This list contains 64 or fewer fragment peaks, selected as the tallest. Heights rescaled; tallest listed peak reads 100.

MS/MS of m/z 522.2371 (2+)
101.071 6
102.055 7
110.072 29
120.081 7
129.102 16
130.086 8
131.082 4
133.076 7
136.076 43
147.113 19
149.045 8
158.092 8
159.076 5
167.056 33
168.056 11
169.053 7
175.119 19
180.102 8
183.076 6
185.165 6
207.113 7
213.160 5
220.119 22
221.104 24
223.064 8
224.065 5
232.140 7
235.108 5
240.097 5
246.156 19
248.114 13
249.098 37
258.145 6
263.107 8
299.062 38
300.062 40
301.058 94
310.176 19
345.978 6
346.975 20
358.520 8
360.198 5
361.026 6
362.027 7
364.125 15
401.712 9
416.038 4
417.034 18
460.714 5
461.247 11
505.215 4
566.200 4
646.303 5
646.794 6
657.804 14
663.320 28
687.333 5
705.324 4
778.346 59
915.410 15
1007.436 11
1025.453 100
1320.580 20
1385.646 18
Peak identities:
y1 +R 175.12
y2 +G 232.14
y3 +Q 360.20
y4 +T 461.25
y5 +W[+15.9949] 663.32
y6 +D 778.35
y7 +H 915.41
y1-NH3 158.09
b2-H2O 248.11
b2-NH3 249.10
b3-NH3 364.13
b4-NH3 566.20
a1 101.07
imm H 110.07
Call: QHDW[+15.9949]TQGR 90%
PTMs: oxidation on W4
Matched intensity: 25%
Cleavages seen: 7 of 7
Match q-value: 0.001
Species: Danio rerio
Residues the ladder does not order: none

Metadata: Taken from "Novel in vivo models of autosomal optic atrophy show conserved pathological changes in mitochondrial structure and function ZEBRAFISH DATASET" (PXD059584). Biological source: Danio rerio. Recorded for this sample: material: larval heads. The digest was prepared with trypsin. The experiment used Q Exactive as its mass spectrometer. Processing: isotope clusters collapsed and converted to charge 1; other peaks left as measured.